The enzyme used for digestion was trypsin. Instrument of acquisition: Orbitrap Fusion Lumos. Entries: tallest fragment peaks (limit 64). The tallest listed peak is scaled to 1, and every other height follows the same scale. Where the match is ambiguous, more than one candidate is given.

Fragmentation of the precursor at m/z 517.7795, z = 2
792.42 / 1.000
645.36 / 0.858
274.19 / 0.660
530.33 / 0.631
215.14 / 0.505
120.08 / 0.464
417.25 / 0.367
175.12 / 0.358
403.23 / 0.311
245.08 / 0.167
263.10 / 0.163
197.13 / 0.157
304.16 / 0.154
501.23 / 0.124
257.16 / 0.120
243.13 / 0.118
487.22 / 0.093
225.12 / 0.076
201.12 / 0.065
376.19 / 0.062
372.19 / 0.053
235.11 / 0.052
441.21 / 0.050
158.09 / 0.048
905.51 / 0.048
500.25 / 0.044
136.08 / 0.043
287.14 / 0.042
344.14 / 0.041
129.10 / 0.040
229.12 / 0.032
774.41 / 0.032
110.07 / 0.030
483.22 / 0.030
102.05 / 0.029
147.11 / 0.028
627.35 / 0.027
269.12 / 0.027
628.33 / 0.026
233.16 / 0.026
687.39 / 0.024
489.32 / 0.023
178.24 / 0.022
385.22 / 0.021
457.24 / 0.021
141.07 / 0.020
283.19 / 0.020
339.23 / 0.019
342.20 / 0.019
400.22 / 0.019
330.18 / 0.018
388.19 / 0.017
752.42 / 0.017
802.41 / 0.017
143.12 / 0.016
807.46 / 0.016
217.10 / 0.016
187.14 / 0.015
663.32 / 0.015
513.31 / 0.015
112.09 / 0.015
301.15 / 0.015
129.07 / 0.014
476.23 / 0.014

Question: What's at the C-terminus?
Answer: Arginine, written R.

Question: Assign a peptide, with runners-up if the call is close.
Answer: ELFDLLER [99%]

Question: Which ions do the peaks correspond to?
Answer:
- a1, 102.05
- imm R-NH3, 112.09
- imm F, 120.08
- y1-NH3, 158.09
- y1, 175.12
- int DL-CO, 201.12
- a2, 215.14
- b2-H2O, 225.12
- int DL, 229.12
- int FD-CO, 235.11
- b2, 243.13
- int FD, 263.10
- y2-NH3, 287.14
- y2, 304.16
- int DLL, 342.20
- b3-H2O, 372.19
- int LFD, 376.19
- y3-NH3, 400.22
- y3, 417.25
- b4-H2O, 487.22
- y4-NH3, 513.31
- y4, 530.33
- y5-H2O, 627.35
- y5-NH3, 628.33
- y5, 645.36
- y6-H2O, 774.41
- y6, 792.42
- y7, 905.51

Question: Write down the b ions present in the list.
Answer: b2.

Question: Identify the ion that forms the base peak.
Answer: The peak at m/z 792.42 comes from y6, that is, the last 6 residues (FDLLER), charge 1+.